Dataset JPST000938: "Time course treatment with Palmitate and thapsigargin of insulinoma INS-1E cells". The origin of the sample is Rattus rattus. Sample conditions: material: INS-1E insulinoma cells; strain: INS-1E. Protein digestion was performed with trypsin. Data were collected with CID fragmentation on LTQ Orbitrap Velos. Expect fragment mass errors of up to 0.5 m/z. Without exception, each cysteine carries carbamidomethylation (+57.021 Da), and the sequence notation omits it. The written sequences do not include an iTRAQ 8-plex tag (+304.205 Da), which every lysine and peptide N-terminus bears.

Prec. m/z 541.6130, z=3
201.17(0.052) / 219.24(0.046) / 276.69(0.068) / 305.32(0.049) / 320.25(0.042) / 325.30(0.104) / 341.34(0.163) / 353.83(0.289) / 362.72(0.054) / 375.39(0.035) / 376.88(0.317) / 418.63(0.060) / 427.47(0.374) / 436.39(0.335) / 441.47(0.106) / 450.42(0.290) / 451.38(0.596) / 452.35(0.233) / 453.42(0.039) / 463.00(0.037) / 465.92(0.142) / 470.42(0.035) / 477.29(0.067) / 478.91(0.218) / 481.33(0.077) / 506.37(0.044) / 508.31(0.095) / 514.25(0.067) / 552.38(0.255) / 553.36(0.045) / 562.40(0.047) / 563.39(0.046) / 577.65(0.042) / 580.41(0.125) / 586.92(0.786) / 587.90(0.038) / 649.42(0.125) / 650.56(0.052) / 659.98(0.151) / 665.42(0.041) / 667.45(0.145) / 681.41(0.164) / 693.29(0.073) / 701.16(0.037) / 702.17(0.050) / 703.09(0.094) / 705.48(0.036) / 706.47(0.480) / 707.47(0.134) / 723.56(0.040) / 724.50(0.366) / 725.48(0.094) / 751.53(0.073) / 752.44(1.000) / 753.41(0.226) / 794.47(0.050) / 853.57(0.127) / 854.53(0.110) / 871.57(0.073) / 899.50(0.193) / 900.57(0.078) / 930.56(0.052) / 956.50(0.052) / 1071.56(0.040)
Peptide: M(+15.99)NDAFGDTK
Confidence in the match: confident, 99%
Chemical formula: C55[13C]14H111N17[15N]2O23S
Monoisotopic mass: 1621.8231 Da
Residues the ladder does not order: M1-D3
What each peak is:
| m/z | ion |
|---|---|
| 341.34 | b3(2+) |
| 353.83 | y4-18(2+) |
| 362.72 | y4(2+) |
| 376.88 | b4(2+) |
| 427.47 | y5-18(2+) |
| 436.39 | y5(2+) |
| 441.47 | b5-18(2+) |
| 450.42 | b5(2+) |
| 451.38 | y1 |
| 478.91 | b6(2+) |
| 552.38 | y2 |
| 553.36 | y2 13C |
| 649.42 | y3-18 |
| 650.56 | y3-18 13C |
| 667.45 | y3 |
| 681.41 | b3 |
| 724.50 | y4 |
| 725.48 | y4 13C |
| 752.44 | b4 |
| 753.41 | b4 13C |
| 853.57 | y5-18 |
| 871.57 | y5 |
| 899.50 | b5 |
| 900.57 | b5 13C |
| 956.50 | b6 |
| 1071.56 | b7 |